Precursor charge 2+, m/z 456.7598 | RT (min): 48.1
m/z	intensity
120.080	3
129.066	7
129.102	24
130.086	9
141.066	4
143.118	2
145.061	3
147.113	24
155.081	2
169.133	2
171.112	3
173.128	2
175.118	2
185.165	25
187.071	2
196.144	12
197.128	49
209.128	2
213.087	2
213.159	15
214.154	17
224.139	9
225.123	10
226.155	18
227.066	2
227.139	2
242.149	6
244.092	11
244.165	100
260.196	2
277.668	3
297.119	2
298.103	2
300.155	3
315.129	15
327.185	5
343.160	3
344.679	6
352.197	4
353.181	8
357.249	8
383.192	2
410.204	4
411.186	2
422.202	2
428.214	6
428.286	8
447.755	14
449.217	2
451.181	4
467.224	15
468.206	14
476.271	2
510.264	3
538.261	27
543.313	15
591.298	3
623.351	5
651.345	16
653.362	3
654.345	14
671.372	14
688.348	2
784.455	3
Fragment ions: 147.113: y1, 244.165: y2, 357.249: y3, 428.286: y4, 543.313: y5, 671.372: y6, 784.455: y7, 242.149: b2, 129.102: y1-H2O, 130.086: y1-NH3, 226.155: y2-H2O, 227.139: y2-NH3, 653.362: y6-H2O, 654.345: y6-NH3, 327.185: y6-H2O++, 224.139: b2-H2O, 225.123: b2-NH3, 352.197: b3-H2O, 353.181: b3-NH3, 467.224: b4-H2O, 468.206: b4-NH3, 538.261: b5-H2O, 651.345: b6-H2O, 214.154: a2, 447.755: p-H2O++, 187.071: internal DA, 244.092: internal QD, 300.155: internal DAL, 315.129: internal QDA, 428.214: internal LQDA
Sequence: QLQDALPK
Certainty: confident, 99%
Formula: C40H69N11O13
Calculated mass: 911.5076 Da
Observed mass: 911.505 Da

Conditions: The biological material was derived from Marchantia polymorpha. Digestion enzyme: trypsin. The fragmentation method was HCD, and the measurements were made on Orbitrap Exploris 480.